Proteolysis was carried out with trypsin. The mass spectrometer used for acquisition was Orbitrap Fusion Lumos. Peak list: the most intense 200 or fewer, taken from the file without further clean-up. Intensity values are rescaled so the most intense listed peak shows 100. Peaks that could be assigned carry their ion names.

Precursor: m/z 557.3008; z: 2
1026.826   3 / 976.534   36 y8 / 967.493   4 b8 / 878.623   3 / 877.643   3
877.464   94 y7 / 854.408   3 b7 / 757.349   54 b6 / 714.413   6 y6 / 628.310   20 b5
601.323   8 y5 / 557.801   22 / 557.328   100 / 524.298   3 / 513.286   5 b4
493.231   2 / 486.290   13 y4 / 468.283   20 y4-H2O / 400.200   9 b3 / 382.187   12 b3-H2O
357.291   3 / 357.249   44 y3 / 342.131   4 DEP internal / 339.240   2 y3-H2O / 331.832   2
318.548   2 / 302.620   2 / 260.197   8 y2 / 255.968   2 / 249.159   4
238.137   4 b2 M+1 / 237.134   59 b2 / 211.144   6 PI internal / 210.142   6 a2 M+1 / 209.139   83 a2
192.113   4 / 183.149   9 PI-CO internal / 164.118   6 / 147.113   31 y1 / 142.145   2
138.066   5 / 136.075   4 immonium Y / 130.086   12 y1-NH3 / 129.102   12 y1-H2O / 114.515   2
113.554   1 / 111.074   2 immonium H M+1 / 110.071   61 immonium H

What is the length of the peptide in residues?
Number of residues: 9.

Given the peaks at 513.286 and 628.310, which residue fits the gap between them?
Gap of 115.024 observed, consistent with residue mass 115.027 for aspartate (D).

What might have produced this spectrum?
HVYLDEPIK (0.99)

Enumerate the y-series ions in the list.
y1, y2, y3, y4, y5, y6, y7 and y8.

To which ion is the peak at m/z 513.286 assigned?
Peak at m/z 513.286, assigned b4: the first 4 residues (HVYL), charge 1+.

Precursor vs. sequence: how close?
The expected m/z is 557.3006, making the error +0.4 ppm.

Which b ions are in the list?
b2, b3, b4, b5, b6, b7 and b8.